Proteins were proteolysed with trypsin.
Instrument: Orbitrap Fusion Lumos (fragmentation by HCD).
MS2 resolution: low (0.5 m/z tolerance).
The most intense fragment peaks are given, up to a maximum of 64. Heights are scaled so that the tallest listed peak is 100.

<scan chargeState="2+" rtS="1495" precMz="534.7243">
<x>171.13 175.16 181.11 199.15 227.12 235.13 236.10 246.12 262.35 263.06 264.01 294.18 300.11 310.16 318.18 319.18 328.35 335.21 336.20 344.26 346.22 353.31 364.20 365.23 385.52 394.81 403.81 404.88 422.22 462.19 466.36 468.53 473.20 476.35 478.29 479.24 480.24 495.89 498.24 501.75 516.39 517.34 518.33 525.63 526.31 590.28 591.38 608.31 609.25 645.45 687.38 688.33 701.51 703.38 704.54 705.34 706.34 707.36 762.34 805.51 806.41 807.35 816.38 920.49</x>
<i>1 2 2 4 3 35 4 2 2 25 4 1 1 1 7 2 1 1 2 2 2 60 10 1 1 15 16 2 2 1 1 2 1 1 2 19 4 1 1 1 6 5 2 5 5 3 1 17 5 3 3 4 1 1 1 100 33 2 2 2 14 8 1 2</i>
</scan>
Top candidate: DFTPEGSC[Carbamidomethyl]R, 0.99
Modified residues: carbamidomethylation on C8; Bond coverage: 6 of 8; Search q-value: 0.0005; Observed mass: 1067.434 Da; Order not shown by the fragments: D1-F2, S7-C8
Labelled peaks:
705.34 y6
353.31 y6^2
235.13 a2
706.34 y6 iso1
263.06 b2
479.24 y4
608.31 y5
403.81 y7^2
394.81 y7-H2O^2
806.41 y7
364.20 b3
807.35 y7 iso1
318.18 y2-NH3
609.25 y5 iso1
480.24 y4 iso1
688.33 y6-NH3
687.38 y6-H2O
175.16 y1
422.22 y3
365.23 b3 iso1